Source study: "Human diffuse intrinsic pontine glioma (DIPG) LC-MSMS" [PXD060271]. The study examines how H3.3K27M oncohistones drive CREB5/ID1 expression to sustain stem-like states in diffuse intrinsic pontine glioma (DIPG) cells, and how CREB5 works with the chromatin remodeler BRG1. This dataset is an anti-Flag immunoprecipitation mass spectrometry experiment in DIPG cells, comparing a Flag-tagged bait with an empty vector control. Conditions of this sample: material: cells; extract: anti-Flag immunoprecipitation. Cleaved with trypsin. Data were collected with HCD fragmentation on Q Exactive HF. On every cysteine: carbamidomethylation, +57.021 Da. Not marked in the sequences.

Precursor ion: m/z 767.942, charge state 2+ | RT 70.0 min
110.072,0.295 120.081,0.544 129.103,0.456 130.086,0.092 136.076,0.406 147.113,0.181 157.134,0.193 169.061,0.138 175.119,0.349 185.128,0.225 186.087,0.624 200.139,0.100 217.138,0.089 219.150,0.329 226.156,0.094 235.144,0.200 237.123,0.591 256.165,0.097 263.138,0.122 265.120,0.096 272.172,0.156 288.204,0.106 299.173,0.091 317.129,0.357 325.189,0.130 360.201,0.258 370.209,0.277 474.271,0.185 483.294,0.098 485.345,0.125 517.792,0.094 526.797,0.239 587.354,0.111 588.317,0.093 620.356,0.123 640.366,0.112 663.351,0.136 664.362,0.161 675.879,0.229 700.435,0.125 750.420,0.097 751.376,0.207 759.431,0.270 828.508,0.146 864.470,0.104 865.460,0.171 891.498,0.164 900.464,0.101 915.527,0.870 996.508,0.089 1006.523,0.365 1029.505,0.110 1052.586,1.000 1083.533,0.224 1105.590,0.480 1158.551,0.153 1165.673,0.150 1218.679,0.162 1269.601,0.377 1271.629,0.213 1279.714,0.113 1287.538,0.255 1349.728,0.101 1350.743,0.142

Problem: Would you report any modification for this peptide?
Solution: No, there is none to report.

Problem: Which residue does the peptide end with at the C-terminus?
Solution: That is arginine (R).

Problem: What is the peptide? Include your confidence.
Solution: ALANIHSQLLGLER
Confidence: 99%

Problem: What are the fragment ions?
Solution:
- Imm-H, 110.07
- a2, 157.13
- y1, 175.12
- b2, 185.13
- b3, 256.17
- internal LAN, 299.17
- b4, 370.21
- y4, 474.27
- b5, 483.29
- y9-H2O++, 517.79
- y9++, 526.80
- y5, 587.35
- b6, 620.36
- y11++, 640.37
- y12++, 675.88
- y6, 700.44
- precursor-NH3++, 759.43
- y8, 915.53
- y9, 1052.59
- y10, 1165.67
- y11, 1279.71
- y12, 1350.74

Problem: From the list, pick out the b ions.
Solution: b2, b3, b4, b5 and b6.

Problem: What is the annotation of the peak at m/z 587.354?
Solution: The peak at m/z 587.354 is y5: the last 5 residues (LGLER), charge 1+.